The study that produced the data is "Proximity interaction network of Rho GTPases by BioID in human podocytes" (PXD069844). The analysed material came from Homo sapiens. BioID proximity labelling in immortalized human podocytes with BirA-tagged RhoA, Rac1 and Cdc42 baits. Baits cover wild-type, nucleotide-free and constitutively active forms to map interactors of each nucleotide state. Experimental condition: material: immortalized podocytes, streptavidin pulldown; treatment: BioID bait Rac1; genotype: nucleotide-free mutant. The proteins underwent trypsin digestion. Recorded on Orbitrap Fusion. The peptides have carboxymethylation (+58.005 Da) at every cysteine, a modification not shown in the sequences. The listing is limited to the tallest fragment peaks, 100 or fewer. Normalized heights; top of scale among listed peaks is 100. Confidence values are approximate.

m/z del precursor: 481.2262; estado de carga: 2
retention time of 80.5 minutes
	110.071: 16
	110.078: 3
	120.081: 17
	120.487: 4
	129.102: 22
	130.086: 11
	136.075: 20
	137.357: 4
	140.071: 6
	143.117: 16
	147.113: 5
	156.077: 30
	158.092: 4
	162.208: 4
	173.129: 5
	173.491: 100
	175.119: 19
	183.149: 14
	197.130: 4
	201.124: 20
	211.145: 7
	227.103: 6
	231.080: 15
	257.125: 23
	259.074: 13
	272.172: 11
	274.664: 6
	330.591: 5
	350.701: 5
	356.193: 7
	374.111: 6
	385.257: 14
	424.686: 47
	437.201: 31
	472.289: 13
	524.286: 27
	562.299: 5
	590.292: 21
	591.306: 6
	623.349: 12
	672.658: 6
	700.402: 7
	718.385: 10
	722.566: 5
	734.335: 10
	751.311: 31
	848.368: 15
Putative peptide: LPCSFVTH
Confidence: 0.99
Formula: C43H64N10O13S | Calculated mass: 960.4375 Da | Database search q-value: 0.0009 | Neutral mass: 960.438 Da | Cleavage: one end was not made by the enzyme | Order taken from the database: S4-F5
Matched peaks:
m/z 424.686: y7²⁺
m/z 751.311: y6
m/z 156.077: y1
m/z 257.125: y2
m/z 590.292: y5
m/z 120.081: imm(F)
m/z 110.071: imm(H)
m/z 848.368: y7
m/z 183.149: a2
m/z 211.145: b2
m/z 356.193: y3